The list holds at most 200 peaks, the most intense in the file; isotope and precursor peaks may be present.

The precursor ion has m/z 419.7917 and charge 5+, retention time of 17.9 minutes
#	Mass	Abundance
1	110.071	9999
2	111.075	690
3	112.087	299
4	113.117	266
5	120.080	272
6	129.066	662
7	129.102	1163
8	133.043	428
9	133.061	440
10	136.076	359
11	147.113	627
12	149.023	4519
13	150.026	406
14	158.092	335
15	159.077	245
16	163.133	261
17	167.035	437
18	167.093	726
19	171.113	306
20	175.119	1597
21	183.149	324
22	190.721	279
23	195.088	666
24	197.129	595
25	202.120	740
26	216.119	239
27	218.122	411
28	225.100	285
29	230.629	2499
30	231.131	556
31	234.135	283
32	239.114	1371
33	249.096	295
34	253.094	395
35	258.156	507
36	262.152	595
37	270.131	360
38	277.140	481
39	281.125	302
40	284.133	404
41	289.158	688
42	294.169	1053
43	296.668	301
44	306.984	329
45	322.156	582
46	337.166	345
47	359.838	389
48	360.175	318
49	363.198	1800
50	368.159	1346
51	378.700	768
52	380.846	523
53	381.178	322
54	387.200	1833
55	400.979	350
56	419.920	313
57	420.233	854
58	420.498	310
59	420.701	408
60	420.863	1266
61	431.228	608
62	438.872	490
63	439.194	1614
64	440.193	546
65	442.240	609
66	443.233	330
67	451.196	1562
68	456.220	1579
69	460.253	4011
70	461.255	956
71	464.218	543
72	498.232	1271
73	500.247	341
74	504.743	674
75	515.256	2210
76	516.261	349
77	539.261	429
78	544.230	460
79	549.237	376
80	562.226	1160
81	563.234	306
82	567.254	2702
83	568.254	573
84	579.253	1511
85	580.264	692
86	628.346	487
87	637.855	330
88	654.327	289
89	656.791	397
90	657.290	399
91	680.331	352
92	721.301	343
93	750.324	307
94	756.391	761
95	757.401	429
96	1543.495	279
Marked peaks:
| m/z | ion |
|---|---|
| 175.119 | y1 |
| 262.152 | y2 |
| 363.198 | y3 |
| 460.253 | y4 |
| 230.629 | y4++ |
| 654.327 | y6 |
| 464.218 | y9++ |
| 544.230 | y10++ |
| 294.169 | b2 |
| 431.228 | b3 |
| 216.119 | b3++ |
| 756.391 | b6 |
| 378.700 | b6++ |
| 504.743 | b8++ |
| 656.791 | b11++ |
| 721.301 | b12++ |
| 158.092 | y1-NH3 |
| 442.240 | y4-H2O |
| 443.233 | y4-NH3 |
| 277.140 | b2-NH3 |
| 110.071 | imm(H) |
| 112.087 | imm(R-NH3) |
| 133.043 | imm(C(cam)) |
| 111.075 | imm(H) M+1 |
| 231.131 | y4++ M+1 |
| 461.255 | y4 M+1 |
| 657.290 | b11++ M+1 |
| 757.401 | b6 M+1 |
Leading candidate: HRHPLDHDC[Carbamidomethyl]SGEGHPTSR (confidence 99%)
Mods: carbamidomethylation on C9 | Formula: C84H127N33O29S | Theoretical neutral mass: 2093.9198 Da | Mass error: +1.1 ppm | Matched intensity: 40% | Protein's organism: Homo sapiens | Residues whose order the peaks leave open: H1-R2, P4-D6, H7-D8, S10-G11, G13-H14
Probably co-isolated: THEAQIQEM[Oxidation]R (3+), giving b2 239.114, y2 322.156, b3 368.159, b4 439.194, y3 451.196, b5 567.254, y4 579.253

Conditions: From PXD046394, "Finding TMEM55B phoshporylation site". Derived from Homo sapiens. Experimental condition: strain: U2OS; material: cells; genotype: TMEM55B wild type-GFP expression (adenovirus); treatment: sodium arsenite; dose: 300 µM; time: 2 h; extract: GFP pull-down, gel band, chymotrypsin digest. Acquisition details: instrument Orbitrap Fusion Lumos, fragmentation HCD.